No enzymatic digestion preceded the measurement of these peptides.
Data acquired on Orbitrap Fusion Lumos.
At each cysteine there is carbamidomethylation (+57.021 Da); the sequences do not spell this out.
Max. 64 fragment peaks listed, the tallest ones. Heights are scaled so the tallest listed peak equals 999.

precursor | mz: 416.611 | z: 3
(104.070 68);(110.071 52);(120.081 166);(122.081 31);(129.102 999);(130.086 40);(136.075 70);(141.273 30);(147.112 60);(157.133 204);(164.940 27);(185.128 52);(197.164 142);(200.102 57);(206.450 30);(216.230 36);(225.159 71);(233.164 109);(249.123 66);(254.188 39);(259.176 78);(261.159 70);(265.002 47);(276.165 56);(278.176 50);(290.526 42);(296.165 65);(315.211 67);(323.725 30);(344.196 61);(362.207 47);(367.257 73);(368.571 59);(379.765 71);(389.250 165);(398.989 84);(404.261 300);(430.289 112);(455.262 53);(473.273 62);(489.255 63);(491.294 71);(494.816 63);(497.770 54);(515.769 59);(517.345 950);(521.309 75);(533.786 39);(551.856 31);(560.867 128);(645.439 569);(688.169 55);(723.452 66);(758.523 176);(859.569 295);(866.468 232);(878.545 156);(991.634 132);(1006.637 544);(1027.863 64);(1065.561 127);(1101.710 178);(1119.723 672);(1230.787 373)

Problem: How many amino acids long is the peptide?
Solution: 10 residues.

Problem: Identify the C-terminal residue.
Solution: Lysine, i.e. K.

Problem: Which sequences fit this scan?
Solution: KLFTLKLTRK (0.99)

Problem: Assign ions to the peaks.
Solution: 147.11 = y1, 404.26 = y3, 517.35 = y4, 259.18 = y4++, 645.44 = y5, 758.52 = y6, 379.77 = y6++, 859.57 = y7, 430.29 = y7++, 1006.64 = y8, 1119.72 = y9, 389.25 = b3, 1101.71 = b9, 129.10 = y1-H2O, 130.09 = y1-NH3, 494.82 = y8-H2O++, 551.86 = y9-NH3++, 225.16 = b2-NH3, 473.27 = b4-NH3, 233.16 = int(LF-CO), 249.12 = int(FT), 261.16 = int(LF), 344.20 = int(LFT-H2O), 362.21 = int(LFT), 120.08 = Imm-F

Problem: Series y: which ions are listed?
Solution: y1, y3, y4, y5, y6, y7, y8 and y9.

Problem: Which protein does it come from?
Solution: Pre-mRNA-splicing factor 38B (PRPF38B, Q5VTL8), residues 134 to 143.

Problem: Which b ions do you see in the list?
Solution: b3 and b9.